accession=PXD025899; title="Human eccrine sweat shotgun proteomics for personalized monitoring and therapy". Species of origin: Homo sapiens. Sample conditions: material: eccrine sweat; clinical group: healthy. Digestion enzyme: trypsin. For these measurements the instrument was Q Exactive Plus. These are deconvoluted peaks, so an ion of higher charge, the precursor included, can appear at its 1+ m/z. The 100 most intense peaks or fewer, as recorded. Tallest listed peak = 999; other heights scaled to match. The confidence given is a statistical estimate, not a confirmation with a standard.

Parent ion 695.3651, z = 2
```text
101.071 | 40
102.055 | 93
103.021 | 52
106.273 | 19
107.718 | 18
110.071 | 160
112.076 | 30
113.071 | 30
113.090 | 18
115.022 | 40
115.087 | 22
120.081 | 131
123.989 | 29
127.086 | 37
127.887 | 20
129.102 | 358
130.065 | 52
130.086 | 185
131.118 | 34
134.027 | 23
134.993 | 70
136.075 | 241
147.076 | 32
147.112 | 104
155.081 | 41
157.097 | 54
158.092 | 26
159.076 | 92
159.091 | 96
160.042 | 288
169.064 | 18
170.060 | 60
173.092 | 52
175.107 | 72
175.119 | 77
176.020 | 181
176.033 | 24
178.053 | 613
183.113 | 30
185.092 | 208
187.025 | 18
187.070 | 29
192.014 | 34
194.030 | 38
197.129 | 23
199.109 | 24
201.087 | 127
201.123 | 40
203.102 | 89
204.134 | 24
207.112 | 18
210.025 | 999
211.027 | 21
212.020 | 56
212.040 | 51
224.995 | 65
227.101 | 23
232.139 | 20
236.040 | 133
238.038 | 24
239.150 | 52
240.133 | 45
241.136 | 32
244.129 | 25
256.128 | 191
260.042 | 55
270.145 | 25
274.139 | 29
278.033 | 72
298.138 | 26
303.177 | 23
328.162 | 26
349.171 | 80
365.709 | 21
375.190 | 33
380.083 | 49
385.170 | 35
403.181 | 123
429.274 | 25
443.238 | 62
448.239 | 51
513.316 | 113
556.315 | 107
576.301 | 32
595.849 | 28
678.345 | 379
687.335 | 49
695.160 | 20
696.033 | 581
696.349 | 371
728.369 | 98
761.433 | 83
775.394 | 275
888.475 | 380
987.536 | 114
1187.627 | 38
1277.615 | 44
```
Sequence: TTAEVIAQQVSDK (very strong)
PTMs: none; Formula: C58H100N16O23; Calculated mass: 1388.7147 Da; Explained intensity: 28%; Cleavages seen: 9 of 12; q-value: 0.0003; From protein: NADP-dependent malic enzyme (ME1, P48163); Protein's organism: Homo sapiens; Precursor neutral mass: 1388.716 Da
Ions assigned: 147.112 y1; 349.171 y3; 448.239 y4; 576.301 y5; 775.394 y7; 888.475 y8; 987.536 y9; 1187.627 y11; 203.102 b2; 274.139 b3; 403.181 b4; 129.102 y1-H2O; 130.086 y1-NH3; 244.129 y2-H2O; 687.335 y6-NH3; 185.092 b2-H2O; 256.128 b3-H2O; 385.170 b4-H2O; 175.107 a2; 328.162 int(AQQ); 101.071 imm Q; 102.055 imm E